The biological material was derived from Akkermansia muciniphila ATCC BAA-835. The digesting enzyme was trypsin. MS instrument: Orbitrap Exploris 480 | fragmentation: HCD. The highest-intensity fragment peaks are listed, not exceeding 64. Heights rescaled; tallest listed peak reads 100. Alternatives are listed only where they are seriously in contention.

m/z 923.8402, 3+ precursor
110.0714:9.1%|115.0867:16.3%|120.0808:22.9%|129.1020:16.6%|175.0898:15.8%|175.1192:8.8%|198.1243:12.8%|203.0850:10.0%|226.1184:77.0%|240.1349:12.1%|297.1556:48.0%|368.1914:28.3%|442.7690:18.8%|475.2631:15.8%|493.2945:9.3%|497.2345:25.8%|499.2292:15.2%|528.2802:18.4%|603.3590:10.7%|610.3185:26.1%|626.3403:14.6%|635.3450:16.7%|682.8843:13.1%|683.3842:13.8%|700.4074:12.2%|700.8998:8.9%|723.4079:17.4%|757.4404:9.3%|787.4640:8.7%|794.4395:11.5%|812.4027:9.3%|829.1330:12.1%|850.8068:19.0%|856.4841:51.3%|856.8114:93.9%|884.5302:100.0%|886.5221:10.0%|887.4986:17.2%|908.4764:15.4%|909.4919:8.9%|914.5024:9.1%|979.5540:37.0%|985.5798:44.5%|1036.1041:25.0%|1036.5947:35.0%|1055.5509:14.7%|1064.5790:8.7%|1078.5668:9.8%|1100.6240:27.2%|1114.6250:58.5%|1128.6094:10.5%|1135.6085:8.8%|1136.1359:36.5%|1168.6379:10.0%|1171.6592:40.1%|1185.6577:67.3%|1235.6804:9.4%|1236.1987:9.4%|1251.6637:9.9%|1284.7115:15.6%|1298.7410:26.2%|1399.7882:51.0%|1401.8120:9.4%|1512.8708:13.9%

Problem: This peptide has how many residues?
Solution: The peptide has 26 residues.

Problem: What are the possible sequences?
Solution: MAPQAAELLANFITLAETPALKTQAR, very high, 99%

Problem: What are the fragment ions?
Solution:
m/z 175.1192: y1
m/z 475.2631: y4
m/z 603.3590: y5
m/z 884.5302: y8
m/z 442.7690: y8^2
m/z 985.5798: y9
m/z 493.2945: y9^2
m/z 1114.6250: y10
m/z 1185.6577: y11
m/z 1298.7410: y12
m/z 1399.7882: y13
m/z 700.4074: y13^2
m/z 1512.8708: y14
m/z 887.4986: y16^2
m/z 979.5540: y18^2
m/z 1036.1041: y19^2
m/z 1100.6240: y20^2
m/z 1136.1359: y21^2
m/z 1171.6592: y22^2
m/z 1235.6804: y23^2
m/z 856.4841: y24^3
m/z 203.0850: b2
m/z 499.2292: b5
m/z 812.4027: b8
m/z 1168.6379: y11-17
m/z 914.5024: y17-17^2
m/z 175.0898: a2
m/z 198.1243: internal PQ-28
m/z 226.1184: internal PQ
m/z 297.1556: internal APQ
m/z 368.1914: internal APQA
m/z 497.2345: internal PQAAE
m/z 610.3185: internal PQAAEL
m/z 120.0808: immonium F
m/z 856.8114: y24^3 isotope